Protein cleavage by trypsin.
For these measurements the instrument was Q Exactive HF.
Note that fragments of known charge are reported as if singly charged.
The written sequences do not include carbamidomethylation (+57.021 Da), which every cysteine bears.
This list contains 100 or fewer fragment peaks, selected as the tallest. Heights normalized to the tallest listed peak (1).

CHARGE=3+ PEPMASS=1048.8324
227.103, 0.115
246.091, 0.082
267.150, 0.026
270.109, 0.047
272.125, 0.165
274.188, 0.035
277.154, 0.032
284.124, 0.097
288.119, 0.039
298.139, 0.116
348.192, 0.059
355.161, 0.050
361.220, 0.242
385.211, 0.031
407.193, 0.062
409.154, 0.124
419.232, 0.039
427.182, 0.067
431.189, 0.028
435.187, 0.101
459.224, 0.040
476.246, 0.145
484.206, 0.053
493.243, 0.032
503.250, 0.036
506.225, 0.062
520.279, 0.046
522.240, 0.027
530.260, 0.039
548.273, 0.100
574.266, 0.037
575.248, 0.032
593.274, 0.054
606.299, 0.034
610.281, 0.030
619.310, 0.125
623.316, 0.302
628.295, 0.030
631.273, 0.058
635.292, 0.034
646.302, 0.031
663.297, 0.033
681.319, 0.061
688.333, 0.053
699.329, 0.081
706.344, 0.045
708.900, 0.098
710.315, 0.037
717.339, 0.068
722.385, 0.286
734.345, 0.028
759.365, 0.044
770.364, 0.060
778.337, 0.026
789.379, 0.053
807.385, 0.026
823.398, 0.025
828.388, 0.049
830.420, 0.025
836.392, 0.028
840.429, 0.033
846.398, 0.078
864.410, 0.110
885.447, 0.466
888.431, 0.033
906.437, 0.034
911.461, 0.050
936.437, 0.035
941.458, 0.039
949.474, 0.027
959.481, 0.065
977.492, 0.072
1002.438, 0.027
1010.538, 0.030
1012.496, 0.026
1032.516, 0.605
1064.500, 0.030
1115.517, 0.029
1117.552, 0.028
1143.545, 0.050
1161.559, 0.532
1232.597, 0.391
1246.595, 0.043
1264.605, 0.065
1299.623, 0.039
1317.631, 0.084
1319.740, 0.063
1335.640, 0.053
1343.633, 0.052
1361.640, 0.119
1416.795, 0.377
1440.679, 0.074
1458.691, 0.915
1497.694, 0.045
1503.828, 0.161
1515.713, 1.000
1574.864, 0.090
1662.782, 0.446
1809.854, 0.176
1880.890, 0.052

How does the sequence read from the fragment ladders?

For the precursor at m/z 1048.8324 in charge state 3+, the neutral mass is 3143.475 Da.

Stepping through the y ions from the C-terminus, beginning from water plus a proton (19.018):
y2 274.188: +255.170 = a mass that would fit R + V
y3 361.220: +87.032 = S
y4 476.246: +115.026 = D
y5 623.316: +147.070 = F
y6 722.385: +99.069 = V
y7 885.447: +163.062 = Y
y8 1032.516: +147.069 = F
y9 1161.559: +129.043 = E
y10 1232.597: +71.038 = A
y11 1361.640: +129.043 = E
y12 1458.691: +97.051 = P
y13 1515.713: +57.022 = G
y14 1662.782: +147.069 = F
y15 1809.854: +147.072 = F
y16 1880.890: +71.036 = A
MH+ - last y ion: 1263.59 = a gap of unknown composition

b-ion ladder, read starting at the N-terminus, from a single proton (1.007):
b? 272.125: +271.118 = a mass that would fit D + R
b? 435.187: +163.062 = Y
b? 548.273: +113.086 = L/I
b? 619.310: +71.037 = A
b? 706.344: +87.034 = S
b? 807.385: +101.041 = T
b? 864.410: +57.025 = G
b? 977.492: +113.082 = L/I
b? 1264.605: +287.113 = a mass that would fit T + W
b? 1335.640: +71.035 = A

So far the sequence reads (271.118 Da)YLASTGL(287.113 Da)AFFGPEAEFYVFDS(255.170 Da), with masses in place of the unread parts. Leu and Ile weigh the same, so both are written L.

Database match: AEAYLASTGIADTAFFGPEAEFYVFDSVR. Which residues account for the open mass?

- AEA: calculated 271.117, observed 271.118
- ADT: calculated 287.112, observed 287.113
- VR: calculated 255.170, observed 255.170
Calculated mass 3143.476 Da; observed 3143.475 Da.

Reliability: near certain
Ions assigned: y2 274.188 | y3 361.220 | y4 476.246 | y5 623.316 | y6 722.385 | y7 885.447 | y8 1032.516 | y9 1161.559 | y10 1232.597 | y11 1361.640 | y11^2 681.319 | y12 1458.691 | y13 1515.713 | y14 1662.782 | y15 1809.854 | y16 1880.890 | b3 272.125 | b4 435.187 | b5 548.273 | b6 619.310 | b7 706.344 | b8 807.385 | b9 864.410 | b10 977.492 | b13 1264.605 | b14 1335.640 | y4-NH3 459.224 | y9-H2O 1143.545 | y11-H2O 1343.633 | y12-H2O 1440.679 | y13-H2O 1497.694 | b5-H2O 530.260 | b7-H2O 688.333 | b8-H2O 789.379 | b9-H2O 846.398 | b10-H2O 959.481 | b13-H2O 1246.595 | b14-H2O 1317.631 | a4 407.193 | a5 520.279 | internal PE 227.103 | internal ADT-H2O 270.109 | internal YL 277.154 | internal GPE 284.124 | internal ADT 288.119 | internal PEA 298.139 | internal AYL 348.192 | internal GPEA 355.161 | internal AYLA 419.232 | internal PEAE 427.182